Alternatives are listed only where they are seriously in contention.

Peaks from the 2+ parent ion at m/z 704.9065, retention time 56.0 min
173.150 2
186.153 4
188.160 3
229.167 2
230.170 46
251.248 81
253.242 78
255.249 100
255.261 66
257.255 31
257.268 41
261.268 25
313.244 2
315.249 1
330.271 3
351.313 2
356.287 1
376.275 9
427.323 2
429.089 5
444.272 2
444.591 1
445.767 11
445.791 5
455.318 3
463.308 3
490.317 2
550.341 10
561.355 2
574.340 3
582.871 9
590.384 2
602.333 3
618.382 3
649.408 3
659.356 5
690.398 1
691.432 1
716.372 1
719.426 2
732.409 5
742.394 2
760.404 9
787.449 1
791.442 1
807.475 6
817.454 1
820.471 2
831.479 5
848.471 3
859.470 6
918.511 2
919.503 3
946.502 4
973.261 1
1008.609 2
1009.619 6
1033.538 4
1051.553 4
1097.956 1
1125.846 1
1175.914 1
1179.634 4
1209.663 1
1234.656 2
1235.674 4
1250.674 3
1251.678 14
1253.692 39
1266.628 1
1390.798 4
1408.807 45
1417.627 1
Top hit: [+42.0106]-SDK[+229.1629]GTVSSK[+229.1629]
Confidence: 90%
Modifications: acetylation on the N-terminus, a TMT 6/10/11-plex tag on K3 and a TMT 6/10/11-plex tag on K9
Molecular formula: C54[13C]8H107N13[15N]2O21
Calculated monoisotopic mass: 1407.7975 Da
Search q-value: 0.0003
Protein match: High mobility group protein HMG-I/HMG-Y (A0A3Q2DJH8)
Organism: Cyprinodon variegatus
Peaks accounted for:
whole tag	230.170
y1	376.275
y2	463.308
y3	550.341
a3	574.340
y7(2+)	582.871
b3	602.333
y4	649.408
b4	659.356
a5	732.409
b5-H2O	742.394
b5	760.404
y6	807.475
a6	831.479
b6	859.470
a7	918.511
b7	946.502
b8	1033.538
precursor	1408.807

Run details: This one is from Cyprinodon variegatus. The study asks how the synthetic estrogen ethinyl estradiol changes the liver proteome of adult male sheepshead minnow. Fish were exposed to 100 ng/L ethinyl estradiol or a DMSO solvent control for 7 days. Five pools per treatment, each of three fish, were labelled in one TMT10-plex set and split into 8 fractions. Recorded for this sample: run type: fraction series; material: liver; sex: male; TMT mix: 5 ethinyl estradiol 100 ng/L pools and 5 solvent control (DMSO) pools; time: 7 days exposure. Protease used: trypsin. Instrument for these spectra: LTQ Orbitrap Elite.